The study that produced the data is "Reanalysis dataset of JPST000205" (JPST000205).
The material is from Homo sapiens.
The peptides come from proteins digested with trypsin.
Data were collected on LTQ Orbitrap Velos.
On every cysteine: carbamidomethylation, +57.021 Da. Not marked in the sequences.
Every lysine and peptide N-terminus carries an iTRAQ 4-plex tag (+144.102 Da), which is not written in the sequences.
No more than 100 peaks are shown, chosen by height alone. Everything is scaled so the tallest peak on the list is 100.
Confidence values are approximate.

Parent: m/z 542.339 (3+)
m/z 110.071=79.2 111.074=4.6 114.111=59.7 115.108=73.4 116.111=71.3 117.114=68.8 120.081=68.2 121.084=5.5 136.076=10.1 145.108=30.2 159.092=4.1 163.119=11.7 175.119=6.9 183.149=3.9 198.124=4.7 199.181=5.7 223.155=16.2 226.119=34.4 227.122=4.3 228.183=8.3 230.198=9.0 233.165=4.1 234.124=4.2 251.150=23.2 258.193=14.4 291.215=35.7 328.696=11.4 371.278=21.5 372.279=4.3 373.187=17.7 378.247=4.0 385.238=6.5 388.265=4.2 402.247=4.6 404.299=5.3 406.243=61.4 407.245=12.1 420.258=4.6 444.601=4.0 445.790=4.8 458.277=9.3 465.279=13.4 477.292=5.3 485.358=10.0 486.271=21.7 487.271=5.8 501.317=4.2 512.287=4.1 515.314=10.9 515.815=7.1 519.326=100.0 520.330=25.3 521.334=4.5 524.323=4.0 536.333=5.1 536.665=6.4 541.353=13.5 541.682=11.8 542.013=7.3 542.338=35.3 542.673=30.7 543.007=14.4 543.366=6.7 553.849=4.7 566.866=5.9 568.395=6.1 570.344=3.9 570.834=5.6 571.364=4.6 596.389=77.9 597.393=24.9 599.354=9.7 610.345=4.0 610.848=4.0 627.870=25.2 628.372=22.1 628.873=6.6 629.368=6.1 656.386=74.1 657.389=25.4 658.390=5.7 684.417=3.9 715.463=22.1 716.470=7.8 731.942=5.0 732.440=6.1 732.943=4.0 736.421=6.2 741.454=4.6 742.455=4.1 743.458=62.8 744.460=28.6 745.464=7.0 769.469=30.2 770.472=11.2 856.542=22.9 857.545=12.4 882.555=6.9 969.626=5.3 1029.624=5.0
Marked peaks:
y1 291.215
y2 406.243
y3 519.326
y4 656.386
y4^2+ 328.696
y5 769.469
y5^2+ 385.238
y6 882.555
y7 1029.624
y7^2+ 515.314
y9^2+ 627.870
y10^2+ 684.417
b1 258.193
b2 371.278
b4 596.389
b5 743.458
b6 856.542
b7 969.626
b8^2+ 553.849
y3-18 501.317
y8-18^2+ 570.344
y8-17^2+ 570.834
a1 230.198
a4 568.395
a5 715.463
p-18^3+ 536.333
p-17^3+ 536.665
p^3+ 542.338
internal PQ-28 198.124
internal LH-28 223.155
internal PQ 226.119
internal LH 251.150
internal PQF 373.187
internal LPQF 486.271
internal PQFLL 599.354
internal PQFLLH 736.421
imm(H) 110.071
imm(F) 120.081
tag ion 145.108
tag reporter 114.111
tag reporter 115.108
tag reporter 116.111
tag reporter 117.114
imm(H) 13C 111.074
imm(F) 13C 121.084
internal PQ 13C 227.122
b2 13C 372.279
y2 13C 407.245
internal LPQF 13C 487.271
y7^2+ 13C 515.815
y3 13C 520.330
y3 13C2 521.334
p^3+ 13C 542.673
p^3+ 13C2 543.007
b4 13C 597.393
y9^2+ 13C 628.372
y9^2+ 13C2 628.873
y9^2+ 13C3 629.368
y4 13C 657.389
y4 13C2 658.390
a5 13C 716.470
b5 13C 744.460
b5 13C2 745.464
y5 13C 770.472
b6 13C 857.545
Rank 1: LLPQFLLHLDK [firm, 99%]
Explained intensity: 88%; Bonds covered: 9 of 10; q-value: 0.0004; Protein's organism: Homo sapiens; Neutral mass: 1623.995 Da